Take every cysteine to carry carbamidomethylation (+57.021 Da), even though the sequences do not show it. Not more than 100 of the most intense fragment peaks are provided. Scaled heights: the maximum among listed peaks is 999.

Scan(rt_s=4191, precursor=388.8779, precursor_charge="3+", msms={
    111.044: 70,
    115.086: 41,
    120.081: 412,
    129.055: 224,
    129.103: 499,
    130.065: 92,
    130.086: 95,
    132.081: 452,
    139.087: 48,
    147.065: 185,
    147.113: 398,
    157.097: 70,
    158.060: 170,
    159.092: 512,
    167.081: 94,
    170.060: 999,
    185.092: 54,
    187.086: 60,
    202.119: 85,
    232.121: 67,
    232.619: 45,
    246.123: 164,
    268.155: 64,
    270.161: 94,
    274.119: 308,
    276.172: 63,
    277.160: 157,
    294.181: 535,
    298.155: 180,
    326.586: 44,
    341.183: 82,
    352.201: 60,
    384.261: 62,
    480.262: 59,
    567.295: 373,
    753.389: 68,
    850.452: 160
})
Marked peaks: [(120.081, "Imm-F"), (129.103, "y1-H2O"), (130.086, "y1-NH3"), (147.113, "y1"), (157.097, "int. PS-CO"), (159.092, "Imm-W"), (167.081, "int. PS-H2O"), (185.092, "int. PS"), (232.121, "y3-NH3++"), (246.123, "int. SW-CO"), (274.119, "int. SW"), (276.172, "y2-H2O"), (294.181, "y2"), (298.155, "b2-NH3"), (480.262, "y3"), (567.295, "y4"), (753.389, "y6"), (850.452, "y7")]
Interpretation: WKPSVSWFK
Match confidence: 0.99
Chemical formula: C59H81N13O12
Explained intensity: 58%
Cleavages seen: 6 of 8
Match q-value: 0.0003
Observed mass: 1163.612 Da

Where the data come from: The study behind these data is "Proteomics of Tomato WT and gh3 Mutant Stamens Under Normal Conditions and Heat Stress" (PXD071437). The sample was obtained from Solanum lycopersicum. Proteomes of tomato Micro-Tom wild type and gh3 mutant stamens are compared. Stamens from 10 mm buds were sampled under normal conditions and after 5 days of heat stress. The design tests genotype and heat effects. Experimental condition: strain: Micro-Tom; material: stamens from 10 mm floral buds. Digest: trypsin. The mass spectrometer used for acquisition was Q Exactive.